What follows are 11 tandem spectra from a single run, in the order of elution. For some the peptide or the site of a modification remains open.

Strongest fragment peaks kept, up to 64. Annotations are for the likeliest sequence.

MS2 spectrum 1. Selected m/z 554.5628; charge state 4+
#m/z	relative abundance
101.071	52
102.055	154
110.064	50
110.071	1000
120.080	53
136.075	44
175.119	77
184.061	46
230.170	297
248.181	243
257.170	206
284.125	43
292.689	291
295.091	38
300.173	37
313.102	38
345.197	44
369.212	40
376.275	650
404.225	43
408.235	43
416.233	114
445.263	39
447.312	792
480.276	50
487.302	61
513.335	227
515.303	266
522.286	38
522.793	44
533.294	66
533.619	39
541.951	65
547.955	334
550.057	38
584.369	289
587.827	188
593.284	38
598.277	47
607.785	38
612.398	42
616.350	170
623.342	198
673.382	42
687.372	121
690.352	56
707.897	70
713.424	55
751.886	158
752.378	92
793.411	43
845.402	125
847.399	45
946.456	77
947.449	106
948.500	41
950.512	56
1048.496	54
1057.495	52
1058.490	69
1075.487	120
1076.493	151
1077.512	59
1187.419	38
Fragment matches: y1 +K(+229.16) 376.275; y2 +H 513.335; y2(2+) 257.170; y3 +V 612.398; b4(2+) 480.276; b6(2+) +SQ 587.827; b7(2+) +A 623.342; b8(2+) +Q 687.372; b9(2+) +E 751.886; b10-H2O(2+) 793.411; prec-H2O(4+) 550.057; imm(Q) 101.071; imm(E) 102.055; imm(H) 110.071; intact tag 230.170
Suggested sequence: (+229.16)-K(+229.16)NEESQAQETVHK(+229.16)
Confidence: 95%
Modified residues: a TMT 6/10/11-plex tag on the N-terminus, a TMT 6/10/11-plex tag on K1 and a TMT 6/10/11-plex tag on K13 | Chemical formula: C86[13C]12H162N23[15N]3O31 | Intensity explained: 41% | Bond coverage: 8 of 12 | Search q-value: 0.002 | Organism: Gallus gallus

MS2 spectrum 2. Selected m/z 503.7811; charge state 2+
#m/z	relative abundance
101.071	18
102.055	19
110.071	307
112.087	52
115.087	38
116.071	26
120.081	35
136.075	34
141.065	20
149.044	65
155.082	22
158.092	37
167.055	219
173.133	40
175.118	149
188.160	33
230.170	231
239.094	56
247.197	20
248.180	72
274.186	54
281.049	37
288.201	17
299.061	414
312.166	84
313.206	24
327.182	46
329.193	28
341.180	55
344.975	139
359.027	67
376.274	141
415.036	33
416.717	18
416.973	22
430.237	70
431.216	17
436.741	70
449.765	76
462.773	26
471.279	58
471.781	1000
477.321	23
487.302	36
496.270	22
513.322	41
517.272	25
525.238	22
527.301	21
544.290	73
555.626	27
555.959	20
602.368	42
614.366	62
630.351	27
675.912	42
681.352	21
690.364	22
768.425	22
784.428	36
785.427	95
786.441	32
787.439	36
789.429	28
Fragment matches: y1 +R 175.118; y3 +PG 329.193; y4 +T 430.237; y5 +S 517.272; y6 +L 630.351; y1-NH3 158.092; y3-NH3 312.166; b3-CH4SO 513.322; b4-CH4SO 614.366; prec-CH4SO(2+) 471.781; imm(R-NH3) 112.087; intact tag 230.170
Suggested sequence: (+229.16)-M(+15.99)LSTPGR
Confidence: 90%
Modified residues: a TMT 6/10/11-plex tag on the N-terminus and oxidation on M1 | Chemical formula: C39[13C]4H76N11[15N]O13S | Intensity explained: 38% | Bond coverage: 5 of 6 | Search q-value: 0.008 | Organism: Gallus gallus

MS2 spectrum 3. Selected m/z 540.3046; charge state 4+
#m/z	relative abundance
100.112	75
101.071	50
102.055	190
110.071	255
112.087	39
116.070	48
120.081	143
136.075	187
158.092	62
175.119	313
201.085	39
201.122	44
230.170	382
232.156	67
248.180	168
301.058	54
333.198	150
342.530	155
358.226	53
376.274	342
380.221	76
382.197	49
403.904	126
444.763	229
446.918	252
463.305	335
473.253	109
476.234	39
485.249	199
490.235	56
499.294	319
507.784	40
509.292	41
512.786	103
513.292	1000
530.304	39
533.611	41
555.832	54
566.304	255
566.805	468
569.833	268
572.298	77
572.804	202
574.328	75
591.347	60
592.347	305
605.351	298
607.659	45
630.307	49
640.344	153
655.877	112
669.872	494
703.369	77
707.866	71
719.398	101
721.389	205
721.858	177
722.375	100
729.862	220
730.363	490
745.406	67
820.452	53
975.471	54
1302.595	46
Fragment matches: nothing assigned
Suggested sequence: no confident match

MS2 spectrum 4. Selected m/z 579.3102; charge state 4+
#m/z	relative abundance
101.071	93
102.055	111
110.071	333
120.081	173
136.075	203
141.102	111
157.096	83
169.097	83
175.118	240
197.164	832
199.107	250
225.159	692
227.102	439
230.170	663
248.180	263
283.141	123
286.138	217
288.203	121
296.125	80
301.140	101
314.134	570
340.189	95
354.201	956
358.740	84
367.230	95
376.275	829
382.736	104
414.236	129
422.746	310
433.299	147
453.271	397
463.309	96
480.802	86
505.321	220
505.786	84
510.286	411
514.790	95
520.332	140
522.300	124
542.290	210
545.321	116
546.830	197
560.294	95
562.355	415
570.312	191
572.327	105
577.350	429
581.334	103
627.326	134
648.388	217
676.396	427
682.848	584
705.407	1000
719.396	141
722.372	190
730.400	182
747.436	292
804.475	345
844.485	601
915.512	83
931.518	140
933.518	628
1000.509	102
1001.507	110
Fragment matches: nothing assigned
Suggested sequence: no confident match

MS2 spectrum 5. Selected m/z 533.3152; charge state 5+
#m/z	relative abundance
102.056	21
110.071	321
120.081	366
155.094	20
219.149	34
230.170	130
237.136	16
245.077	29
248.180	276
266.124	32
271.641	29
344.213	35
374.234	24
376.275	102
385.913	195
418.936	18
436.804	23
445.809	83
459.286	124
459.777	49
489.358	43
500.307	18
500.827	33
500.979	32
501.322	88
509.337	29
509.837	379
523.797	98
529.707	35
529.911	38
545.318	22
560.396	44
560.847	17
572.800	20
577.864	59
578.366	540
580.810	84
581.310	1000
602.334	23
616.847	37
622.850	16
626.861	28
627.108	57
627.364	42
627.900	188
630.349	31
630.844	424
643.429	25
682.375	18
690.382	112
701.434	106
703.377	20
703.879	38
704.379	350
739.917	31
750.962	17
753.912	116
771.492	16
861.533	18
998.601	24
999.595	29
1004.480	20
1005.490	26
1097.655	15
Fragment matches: nothing assigned
Suggested sequence: unknown

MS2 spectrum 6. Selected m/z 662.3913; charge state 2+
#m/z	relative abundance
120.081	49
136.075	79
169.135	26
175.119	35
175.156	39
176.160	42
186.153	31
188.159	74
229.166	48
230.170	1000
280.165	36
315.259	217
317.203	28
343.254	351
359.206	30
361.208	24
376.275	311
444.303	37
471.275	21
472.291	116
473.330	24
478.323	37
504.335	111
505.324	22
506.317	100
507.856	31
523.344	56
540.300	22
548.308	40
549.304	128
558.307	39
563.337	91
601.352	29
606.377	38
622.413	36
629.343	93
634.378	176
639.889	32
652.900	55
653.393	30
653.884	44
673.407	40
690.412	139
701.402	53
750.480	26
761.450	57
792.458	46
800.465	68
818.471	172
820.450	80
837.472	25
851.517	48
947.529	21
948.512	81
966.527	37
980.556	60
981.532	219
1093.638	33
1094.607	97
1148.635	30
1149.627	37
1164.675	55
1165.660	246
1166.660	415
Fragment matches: y1 +K(+229.16) 376.275; y2 +Q 504.335; y3 +W 690.412; y4 +A 761.450; y5 +G 818.471; y6 +Y 981.532; b1 +(+229.16)-L 343.254; b2 +Y 506.317; b3 +G 563.337; b4 +A 634.378; b5 +W 820.450; b6 +Q 948.512; a1 315.259; a2 478.323; a4 606.377; a5 792.458; prec-H2O(2+) 653.393; prec-NH3(2+) 653.884; imm(Y) 136.075; intact tag 230.170
Suggested sequence: (+229.16)-LYGAWQK(+229.16)
Confidence: 85%
Modified residues: a TMT 6/10/11-plex tag on the N-terminus and a TMT 6/10/11-plex tag on K7 | Chemical formula: C58[13C]8H100N12[15N]2O14 | Intensity explained: 57% | Bond coverage: 6 of 6 | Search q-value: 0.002 | Organism: Gallus gallus

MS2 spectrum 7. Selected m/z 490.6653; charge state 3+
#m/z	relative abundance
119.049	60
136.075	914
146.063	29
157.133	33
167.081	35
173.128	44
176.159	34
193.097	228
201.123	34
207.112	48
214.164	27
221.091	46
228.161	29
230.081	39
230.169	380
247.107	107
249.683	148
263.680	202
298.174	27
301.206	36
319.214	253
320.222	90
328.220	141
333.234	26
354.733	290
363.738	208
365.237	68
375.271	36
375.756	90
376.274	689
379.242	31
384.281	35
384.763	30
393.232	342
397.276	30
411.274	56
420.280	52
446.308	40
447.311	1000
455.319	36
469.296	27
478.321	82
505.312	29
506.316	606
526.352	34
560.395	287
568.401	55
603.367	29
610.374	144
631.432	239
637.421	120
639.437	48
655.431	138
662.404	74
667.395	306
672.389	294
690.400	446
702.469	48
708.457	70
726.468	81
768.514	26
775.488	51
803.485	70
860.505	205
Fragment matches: nothing assigned
Suggested sequence: none found
Seems to contain ions of: (+229.16)-YLPSLGYAK(+229.16), charge 3, m/z 490.63; its peaks: y1 376.274; y2 447.311; b2 506.316; b3 603.367; y3 610.374; y4 667.395; b4 690.400; b5 803.485; b6 860.505

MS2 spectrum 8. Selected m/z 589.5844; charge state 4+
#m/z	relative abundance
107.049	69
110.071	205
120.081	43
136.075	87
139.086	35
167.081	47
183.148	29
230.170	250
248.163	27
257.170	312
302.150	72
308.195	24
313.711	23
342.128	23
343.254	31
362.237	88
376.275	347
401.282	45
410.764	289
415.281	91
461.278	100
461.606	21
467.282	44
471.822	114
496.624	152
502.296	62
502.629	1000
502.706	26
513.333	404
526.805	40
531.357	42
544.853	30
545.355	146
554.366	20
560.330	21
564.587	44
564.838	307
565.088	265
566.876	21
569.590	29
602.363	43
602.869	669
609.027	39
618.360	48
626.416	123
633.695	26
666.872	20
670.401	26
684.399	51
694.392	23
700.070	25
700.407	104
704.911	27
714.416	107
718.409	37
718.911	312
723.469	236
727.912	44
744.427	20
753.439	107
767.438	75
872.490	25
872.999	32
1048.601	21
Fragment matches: nothing assigned
Suggested sequence: no confident match

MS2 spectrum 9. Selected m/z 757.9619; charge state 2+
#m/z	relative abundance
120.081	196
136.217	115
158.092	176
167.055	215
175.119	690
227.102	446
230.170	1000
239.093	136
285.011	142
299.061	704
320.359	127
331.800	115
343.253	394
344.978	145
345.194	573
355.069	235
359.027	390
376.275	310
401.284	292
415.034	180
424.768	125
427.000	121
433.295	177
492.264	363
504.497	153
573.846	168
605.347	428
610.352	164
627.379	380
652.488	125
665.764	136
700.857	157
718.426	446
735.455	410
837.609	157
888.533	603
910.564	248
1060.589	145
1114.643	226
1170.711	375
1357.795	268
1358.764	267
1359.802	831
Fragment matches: y1 +K(+229.16) 376.275; y5 910.564; y7 +FL 1170.711; b1 +(+229.16)-D 345.194; b2 +F 492.264; b3 +L 605.347; b4 +L 718.426; imm(F) 120.081; intact tag 230.170
Suggested sequence: (+229.16)-DFLLQHRK(+229.16)
Confidence: 55%

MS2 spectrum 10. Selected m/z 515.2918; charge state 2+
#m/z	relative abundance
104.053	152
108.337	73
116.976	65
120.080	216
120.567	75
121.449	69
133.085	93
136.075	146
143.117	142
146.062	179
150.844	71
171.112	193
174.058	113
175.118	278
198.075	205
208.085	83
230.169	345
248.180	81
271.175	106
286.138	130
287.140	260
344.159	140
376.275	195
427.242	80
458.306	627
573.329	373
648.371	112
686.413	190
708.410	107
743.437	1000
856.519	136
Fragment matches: y1 +R 175.118; y7 743.437; y8 +L 856.519; b1 +(+42.01)-M 174.058; b2 +L 287.140; a1 146.062; imm(M) 104.053
Suggested sequence: (+42.01)-MLLPLSSAR
Confidence: 35%

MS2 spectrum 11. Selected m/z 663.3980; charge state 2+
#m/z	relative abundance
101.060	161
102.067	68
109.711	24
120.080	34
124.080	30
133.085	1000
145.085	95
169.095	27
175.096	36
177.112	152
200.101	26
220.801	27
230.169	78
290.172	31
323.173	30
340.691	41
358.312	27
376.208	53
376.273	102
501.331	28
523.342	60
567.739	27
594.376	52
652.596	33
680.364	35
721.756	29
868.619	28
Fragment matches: nothing assigned
Suggested sequence: not identified

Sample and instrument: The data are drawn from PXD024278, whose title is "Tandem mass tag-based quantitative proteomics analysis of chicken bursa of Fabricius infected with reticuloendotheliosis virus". The biological source of the sample is Gallus gallus. The sample: strain: specific-pathogen-free chicken; material: bursa of Fabricius; fraction: 5. enzyme=trypsin. Instrument and fragmentation method: Q Exactive Plus, HCD.